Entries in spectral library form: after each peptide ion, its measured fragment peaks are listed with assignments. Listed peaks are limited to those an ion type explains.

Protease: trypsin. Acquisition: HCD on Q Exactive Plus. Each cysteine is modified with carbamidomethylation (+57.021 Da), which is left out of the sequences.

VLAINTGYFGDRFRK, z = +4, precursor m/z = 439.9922
```
• 129.101 490 y1-H2O
• 130.085 211 y1-NH3
• 136.075 999 imm. Y
• 147.112 270 y1
• 157.132 764 int(LA-CO)
• 185.128 307 int(LA)
• 185.163 700 a2
• 213.158 487 b2
• 284.195 378 b3
• 303.693 185 y4(2+)
• 389.717 214 y6(2+)
• 454.739 131 y7-NH3(2+)
• 463.251 512 y7(2+)
• 544.781 386 y8(2+)
• 573.291 481 y9(2+)
• 623.813 147 y10(2+)
• 671.831 418 y11-H2O(2+)
• 672.329 538 y11-NH3(2+)
• 680.835 220 y11(2+)
• 728.374 119 y12-H2O(2+)
• 728.869 186 y12-NH3(2+)
• 761.395 139 y6-NH3
```
Est. probability: 0.99

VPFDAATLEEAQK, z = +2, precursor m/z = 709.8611
```
• 101.071 152 imm. Q
• 102.055 189 imm. E
• 120.080 618 imm. F
• 129.102 999 y1-H2O
• 130.086 310 y1-NH3
• 147.112 574 y1
• 169.133 272 a2
• 173.091 113 int(AT)
• 187.143 161 int(TL-CO)
• 197.128 391 b2
• 215.138 128 int(TL)
• 217.133 379 int(PF-CO)
• 245.128 173 int(PF)
• 258.144 168 y2-NH3
• 346.207 104 y3
• 360.154 132 int(PFD)
• 459.227 106 b4
• 475.248 106 y4
• 660.324 342 y12(2+)
• 818.420 185 y7
• 889.465 202 y8
• 960.489 223 y9
• 1075.522 471 y10
• 1222.587 272 y11
```
Est. probability: 0.99

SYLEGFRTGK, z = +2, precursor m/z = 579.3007
```
• 84.045 92 imm. E-H2O
• 84.081 320 imm. K-NH3
• 86.097 999 imm. L/I
• 102.055 168 imm. E
• 120.081 237 imm. F
• 129.102 540 y1-H2O
• 130.086 165 y1-NH3
• 136.075 354 imm. Y
• 147.112 295 y1
• 159.076 51 int(TG)
• 186.122 80 y2-H2O
• 187.107 114 y2-NH3
• 215.138 218 int(LE-CO)
• 223.107 888 a2
• 243.133 116 int(LE)
• 251.102 526 b2
• 364.184 69 b3
• 454.252 107 y8(2+)
• 608.354 53 y5
• 665.371 468 y6
• 776.402 67 y7-H2O
• 794.414 514 y7
• 907.497 399 y8
```
Est. probability: 0.99